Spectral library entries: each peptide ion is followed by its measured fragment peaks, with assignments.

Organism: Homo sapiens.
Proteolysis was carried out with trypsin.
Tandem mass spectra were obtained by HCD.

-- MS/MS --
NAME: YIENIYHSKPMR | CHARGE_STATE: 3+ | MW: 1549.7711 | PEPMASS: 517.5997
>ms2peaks
- 110.072 | 14 <imm H>
- 119.050 | 4
- 129.066 | 6
- 129.103 | 8
- 134.994 | 4
- 136.076 | 100 <imm Y>
- 143.118 | 7
- 147.113 | 5
- 175.119 | 9 <y1>
- 200.140 | 5 <int(NI-CO)>
- 212.103 | 5
- 215.140 | 3 <int(IE-CO)>
- 218.151 | 4
- 226.083 | 7 <int(EN-H2O)>
- 228.135 | 2 <int(NI)>
- 240.098 | 28
- 243.134 | 4 <int(IE)>
- 244.093 | 18 <int(EN)>
- 249.160 | 88 <a2>
- 257.140 | 5
- 277.155 | 12 <b2>
- 283.141 | 5
- 299.063 | 6
- 301.130 | 5 <int(YH)>
- 311.136 | 49
- 311.171 | 4
- 339.167 | 4 <int(IEN-H2O)>
- 353.194 | 3 <int(HSK)>
- 357.178 | 16 <int(IEN)>
- 365.182 | 3
- 369.199 | 5 <y6-H2O++>
- 378.204 | 13 <y6++>
- 382.209 | 10
- 386.185 | 3 <y3-NH3>
- 389.215 | 19
- 398.150 | 7
- 403.213 | 22 <y3>
- 409.068 | 5
- 410.204 | 3
- 459.735 | 15 <y7++>
- 480.106 | 3
- 531.309 | 9 <y4>
- 564.787 | 3 <y9-NH3++>
- 573.300 | 14 <y9++>
- 609.191 | 3
- 618.341 | 34 <y5>
- 619.808 | 3
- 620.311 | 6
- 620.804 | 4
- 626.211 | 68
- 628.815 | 30 <y10-H2O++>
- 629.315 | 32 <y10-H2O++ isotope>
- 637.821 | 64 <y10++>
- 639.313 | 4
- 643.305 | 3
- 657.300 | 3
- 694.363 | 19 <y11++>
- 725.278 | 16
- 744.370 | 3
- 755.400 | 31 <y6>
- 796.315 | 17
- 901.424 | 4
- 918.464 | 23 <y7>
- 1031.555 | 3 <y8>
ID confidence: high, 99%